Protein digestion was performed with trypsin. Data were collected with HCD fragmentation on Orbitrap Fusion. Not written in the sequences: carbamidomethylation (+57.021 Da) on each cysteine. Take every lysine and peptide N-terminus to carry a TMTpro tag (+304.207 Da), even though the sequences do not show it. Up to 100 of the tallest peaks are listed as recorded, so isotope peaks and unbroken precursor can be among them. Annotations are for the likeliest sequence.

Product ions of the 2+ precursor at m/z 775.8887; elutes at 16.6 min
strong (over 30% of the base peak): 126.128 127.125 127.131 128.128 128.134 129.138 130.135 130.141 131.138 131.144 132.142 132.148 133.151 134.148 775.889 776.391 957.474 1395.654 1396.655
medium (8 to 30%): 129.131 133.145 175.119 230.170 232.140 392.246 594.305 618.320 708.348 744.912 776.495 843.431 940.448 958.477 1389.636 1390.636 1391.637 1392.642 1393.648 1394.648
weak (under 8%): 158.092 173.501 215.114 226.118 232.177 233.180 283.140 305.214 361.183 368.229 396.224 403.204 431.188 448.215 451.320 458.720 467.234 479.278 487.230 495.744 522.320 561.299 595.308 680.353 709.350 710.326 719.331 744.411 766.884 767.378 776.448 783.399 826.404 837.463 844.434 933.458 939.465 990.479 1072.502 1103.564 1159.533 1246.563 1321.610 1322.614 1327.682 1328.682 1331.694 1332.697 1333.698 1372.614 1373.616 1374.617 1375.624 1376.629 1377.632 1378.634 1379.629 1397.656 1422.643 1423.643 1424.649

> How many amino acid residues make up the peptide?
A total of 12 residues.

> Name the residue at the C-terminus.
R (arginine).

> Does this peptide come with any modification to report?
No modification to report.

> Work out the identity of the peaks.
126.13 -> reporter | 127.13 -> reporter | 127.13 -> reporter | 128.13 -> reporter | 128.13 -> reporter | 129.13 -> reporter | 129.14 -> reporter | 130.14 -> reporter | 130.14 -> reporter | 131.14 -> reporter | 131.14 -> reporter | 132.14 -> reporter | 132.15 -> reporter | 133.15 -> reporter | 133.15 -> reporter | 134.15 -> reporter | 158.09 -> y1-NH3 | 175.12 -> y1 | 215.11 -> y2-NH3 | 226.12 -> int(PQ) | 232.14 -> y2 | 283.14 -> int(PQG) | 305.21 -> intact tag | 361.18 -> y3 | 392.25 -> b1 | 396.22 -> int(PQGL) | 431.19 -> y4-NH3 | 448.22 -> y4 | 479.28 -> b2 | 561.30 -> y5 | 594.31 -> b3 | 595.31 -> b3 isotope | 618.32 -> y6 | 680.35 -> a4 | 708.35 -> b4 | 709.35 -> b4 isotope | 766.88 -> parent-H2O²⁺ | 767.38 -> parent-NH3²⁺ | 775.89 -> parent²⁺ | 776.39 -> parent²⁺ isotope | 826.40 -> y8-NH3 | 843.43 -> y8 | 844.43 -> y8 isotope | 933.46 -> b6 | 939.47 -> y9-H2O | 940.45 -> y9-NH3 | 957.47 -> y9 | 958.48 -> y9 isotope | 990.48 -> b7 | 1072.50 -> y10 | 1103.56 -> b8 | 1159.53 -> y11

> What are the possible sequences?
SSDNPQGLSEGR (prob. 99%)

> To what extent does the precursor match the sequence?
From the calculated m/z, 775.8901, an error of -1.8 ppm follows.

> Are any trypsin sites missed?
It has none.

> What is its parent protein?
Microtubule-associated protein (Map2, A0A8I6GHK9), residues 258 to 269.